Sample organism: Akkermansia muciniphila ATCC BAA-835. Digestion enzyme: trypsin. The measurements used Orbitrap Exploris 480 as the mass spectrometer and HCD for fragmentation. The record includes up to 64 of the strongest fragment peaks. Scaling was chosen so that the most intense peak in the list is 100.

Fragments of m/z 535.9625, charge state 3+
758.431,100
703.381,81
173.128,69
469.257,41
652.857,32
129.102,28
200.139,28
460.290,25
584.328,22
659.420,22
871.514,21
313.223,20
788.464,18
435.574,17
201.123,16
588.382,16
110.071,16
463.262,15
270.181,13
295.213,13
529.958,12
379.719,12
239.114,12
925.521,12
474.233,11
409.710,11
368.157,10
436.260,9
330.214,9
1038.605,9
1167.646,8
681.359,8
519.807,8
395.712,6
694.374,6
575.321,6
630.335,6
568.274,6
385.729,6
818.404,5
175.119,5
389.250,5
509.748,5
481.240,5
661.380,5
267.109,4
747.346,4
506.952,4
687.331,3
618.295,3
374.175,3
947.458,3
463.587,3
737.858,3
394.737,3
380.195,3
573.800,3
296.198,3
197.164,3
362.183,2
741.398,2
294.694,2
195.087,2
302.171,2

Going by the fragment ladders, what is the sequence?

Neutral precursor mass: 1604.866 Da, from m/z 535.9625 at charge 3+.

y series (read from the C-terminus; start 19.018, water plus a proton):
y1 175.119: +156.101 = R
y3 389.250: +214.131 = possibly L/I + T
y4 460.290: +71.040 = A
y5 588.382: +128.092 = K
y6 659.420: +71.038 = A
y7 788.464: +129.044 = E
y8 925.521: +137.057 = H
y9 1038.605: +113.084 = L/I
y10 1167.646: +129.041 = E
From the last y ion to the whole peptide (MH+): 438.23 = residues not identified by this step

b series, reading in from the N-terminus, initial value a proton (1.007):
b2 201.123: +200.116 = possibly L/I + S, or T + V
b3 302.171: +101.048 = T
b5 568.274: +266.103 = possibly E + H
b6 681.359: +113.085 = L/I
b8 947.458: +266.099 = possibly E + H

b 302.171 plus y 1167.646 differs from the neutral mass plus two protons by 137.06 = H

The steps fix (200.116 Da)THELHEAKA(214.131 Da)R, where a mass stands for residues that they leave open. L stands for leucine or isoleucine, which have the same mass.

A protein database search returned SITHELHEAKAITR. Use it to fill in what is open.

SI accounts for the 200.116 gap (calc. 200.116).
IT accounts for the 214.131 gap (calc. 214.132).
Peptide mass: 1604.863 Da (calculated).

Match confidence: 99%
Peak identities: imm. H 110.071, a2+ 173.128, y1+ 175.119, int. AK 200.139, b2+ 201.123, int. TH 239.114, int. HE 267.109, y5++ 294.694, b3+ 302.171, int. KAI 313.223, y6++ 330.214, int. HEL-H2O 362.183, int. THE 368.157, int. HEL 380.195, y7-H2O++ 385.729, y3+ 389.250, y7++ 394.737, b7++ 409.710, y11+++ 435.574, y4+ 460.290, y8++ 463.262, y12+++ 469.257, b8++ 474.233, int. ITHE 481.240, y13+++ 506.952, b9++ 509.748, y9++ 519.807, prec-H2O+++ 529.958, b5+ 568.274, b10++ 573.800, y10-H2O++ 575.321, y10++ 584.328, y5+ 588.382, y11++ 652.857, y6+ 659.420, b6+ 681.359, y12-H2O++ 694.374, y12++ 703.381, y7+ 788.464, y8+ 925.521, b8+ 947.458, y9+ 1038.605, y10+ 1167.646